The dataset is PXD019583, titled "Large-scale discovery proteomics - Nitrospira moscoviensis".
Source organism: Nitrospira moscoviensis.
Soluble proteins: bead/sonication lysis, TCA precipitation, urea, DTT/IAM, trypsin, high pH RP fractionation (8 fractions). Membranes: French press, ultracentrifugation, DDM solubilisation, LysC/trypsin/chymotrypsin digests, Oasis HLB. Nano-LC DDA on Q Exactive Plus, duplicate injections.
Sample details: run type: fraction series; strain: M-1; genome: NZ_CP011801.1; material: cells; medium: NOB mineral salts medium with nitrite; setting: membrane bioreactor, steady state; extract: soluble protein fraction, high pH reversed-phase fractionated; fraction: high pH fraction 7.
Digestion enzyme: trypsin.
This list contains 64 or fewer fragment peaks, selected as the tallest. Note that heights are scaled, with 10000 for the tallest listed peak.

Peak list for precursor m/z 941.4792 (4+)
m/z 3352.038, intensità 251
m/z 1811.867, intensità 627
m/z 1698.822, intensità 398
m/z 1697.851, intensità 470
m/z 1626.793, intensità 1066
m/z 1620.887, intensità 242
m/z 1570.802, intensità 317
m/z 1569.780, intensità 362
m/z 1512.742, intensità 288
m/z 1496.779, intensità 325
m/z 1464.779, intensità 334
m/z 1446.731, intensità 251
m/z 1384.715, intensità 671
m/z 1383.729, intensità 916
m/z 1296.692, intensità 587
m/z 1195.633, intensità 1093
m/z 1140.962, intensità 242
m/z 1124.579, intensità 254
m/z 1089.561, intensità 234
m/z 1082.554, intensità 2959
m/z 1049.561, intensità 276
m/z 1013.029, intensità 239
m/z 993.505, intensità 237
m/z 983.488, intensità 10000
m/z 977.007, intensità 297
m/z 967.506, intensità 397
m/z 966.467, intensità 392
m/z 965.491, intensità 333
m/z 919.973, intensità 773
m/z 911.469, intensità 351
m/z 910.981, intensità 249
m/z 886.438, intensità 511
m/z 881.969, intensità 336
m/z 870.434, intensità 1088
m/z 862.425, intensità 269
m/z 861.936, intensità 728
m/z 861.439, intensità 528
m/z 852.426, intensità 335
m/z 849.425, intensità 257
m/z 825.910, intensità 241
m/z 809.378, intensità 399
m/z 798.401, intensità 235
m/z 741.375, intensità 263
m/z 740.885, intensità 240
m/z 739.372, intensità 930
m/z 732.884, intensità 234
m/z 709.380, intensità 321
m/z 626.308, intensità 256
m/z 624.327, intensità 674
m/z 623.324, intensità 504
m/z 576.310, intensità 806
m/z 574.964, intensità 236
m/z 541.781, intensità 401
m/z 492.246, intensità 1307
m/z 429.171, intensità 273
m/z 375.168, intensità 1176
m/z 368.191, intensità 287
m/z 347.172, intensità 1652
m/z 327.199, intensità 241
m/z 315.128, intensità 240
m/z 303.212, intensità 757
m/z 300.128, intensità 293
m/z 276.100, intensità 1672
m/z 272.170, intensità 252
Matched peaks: 303.212 is y2 +KR, 576.310 is y5 +GSE, 739.372 is y6 +Y, 886.438 is y7 +F, 983.488 is y8 +P, 492.246 is y8^2+, 1082.554 is y9 +V, 541.781 is y9^2+, 1195.633 is y10 +I, 1296.692 is y11 +T, 1383.729 is y12 +S, 1512.742 is y13 +E, 1569.780 is y14 +G, 1626.793 is y15 +G, 1697.851 is y16 +A, 849.425 is y16^2+, 1811.867 is y17 +N, 1049.561 is y31^3+, 276.100 is b3 +M(+15.99)AG, 375.168 is b4 +V, 740.885 is b16^2+, 870.434 is b19^2+ +STA, 919.973 is b20^2+ +V, 965.491 is y8-H2O, 966.467 is y8-NH3, 1089.561 is y21-H2O^2+, 368.191 is b5-CH4SO, 825.910 is b18-H2O^2+, 861.439 is b19-H2O^2+, 861.936 is b19-NH3^2+, 910.981 is b20-H2O^2+, 911.469 is b20-NH3^2+, 967.506 is b21-H2O^2+, 347.172 is a4, 300.128 is internal GGQG, 315.128 is internal AGGE, 327.199 is internal VIN
Match: M(+15.99)AGVGGQGVVTGSHILSTAVINAGGESTIVPFYGSEKR - almost certain
Modified residues: oxidation on M1
Matched intensity: 80%
Backbone bonds with an ion: 20 of 37
Species: Nitrospira moscoviensis
Precursor neutral mass: 3761.888 Da
Stretches of unproven order: M1-G3, G5-Q7, G8-L16, S17-A19, G34-E36, K37-R38